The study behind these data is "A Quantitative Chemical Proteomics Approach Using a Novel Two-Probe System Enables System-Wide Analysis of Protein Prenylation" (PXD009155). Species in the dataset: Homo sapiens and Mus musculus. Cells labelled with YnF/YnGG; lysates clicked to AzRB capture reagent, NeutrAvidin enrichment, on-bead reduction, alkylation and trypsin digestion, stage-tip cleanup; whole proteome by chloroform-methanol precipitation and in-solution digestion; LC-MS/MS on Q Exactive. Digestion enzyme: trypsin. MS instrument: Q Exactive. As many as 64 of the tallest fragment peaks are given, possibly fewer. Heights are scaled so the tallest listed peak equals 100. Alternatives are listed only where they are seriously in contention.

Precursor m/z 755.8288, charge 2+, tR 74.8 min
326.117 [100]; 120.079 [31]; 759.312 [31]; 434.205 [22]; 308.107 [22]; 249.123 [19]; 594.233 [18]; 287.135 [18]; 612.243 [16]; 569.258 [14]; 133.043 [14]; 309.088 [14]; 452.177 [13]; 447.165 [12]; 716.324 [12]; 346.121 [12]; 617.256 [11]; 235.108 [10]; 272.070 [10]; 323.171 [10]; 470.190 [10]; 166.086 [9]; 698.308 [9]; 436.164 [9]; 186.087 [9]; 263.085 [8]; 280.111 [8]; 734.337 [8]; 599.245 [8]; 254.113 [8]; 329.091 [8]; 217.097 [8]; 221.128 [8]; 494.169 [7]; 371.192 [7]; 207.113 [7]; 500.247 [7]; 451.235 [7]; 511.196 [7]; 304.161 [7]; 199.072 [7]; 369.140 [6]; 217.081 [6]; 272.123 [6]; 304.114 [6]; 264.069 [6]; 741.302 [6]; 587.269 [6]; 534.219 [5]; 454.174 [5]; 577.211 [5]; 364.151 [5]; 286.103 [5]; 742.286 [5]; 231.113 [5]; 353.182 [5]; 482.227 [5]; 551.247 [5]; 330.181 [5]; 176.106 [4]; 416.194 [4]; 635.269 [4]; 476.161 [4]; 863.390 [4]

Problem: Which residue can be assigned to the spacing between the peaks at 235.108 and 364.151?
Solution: Gap 129.043: glutamate (E), residue mass 129.043.

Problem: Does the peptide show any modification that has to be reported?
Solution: Yes, the peptide bears carbamidomethylation on C12.

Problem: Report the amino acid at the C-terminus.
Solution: F, that is, phenylalanine.

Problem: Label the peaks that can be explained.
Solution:
  326.12 y(2)
  120.08 imm F
  759.31 y(6)
  434.21 int. FTGQ
  308.11 y(2)-H2O
  249.12 int. FT
  594.23 y(5)-H2O
  287.14 int. TGQ
  612.24 y(5)
  133.04 imm C(cam)
  447.17 int. TGQC(+57.02)
  235.11 b(2)
  166.09 y(1)
  436.16 y(3)-H2O
  186.09 int. GQ
  734.34 b(7)-H2O
  217.10 b(2)-H2O
  221.13 int. FT-CO
  494.17 y(4)-NH3
  207.11 a(2)
  511.20 y(4)
  199.07 int. SE-H2O
  217.08 int. SE
  304.11 int. SES
  741.30 y(6)-H2O
  534.22 b(5)-H2O
  454.17 y(3)
  364.15 b(3)
  286.10 int. SES-H2O
  742.29 y(6)-NH3
  231.11 int. FT-H2O
  635.27 b(6)-H2O

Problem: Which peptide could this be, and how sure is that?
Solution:
#1 FSESTTVFTGQC(+57.02)F [99%]

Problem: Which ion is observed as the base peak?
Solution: m/z 326.117: y(2), the last 2 residues (CF), charge 1+.

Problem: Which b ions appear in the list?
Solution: b2 and b3.

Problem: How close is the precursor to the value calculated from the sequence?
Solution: The expected m/z is 755.8296, making the error -1.0 ppm.

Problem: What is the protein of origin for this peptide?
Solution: Avidin (AVD, P02701, Gallus gallus), residues 96 to 108.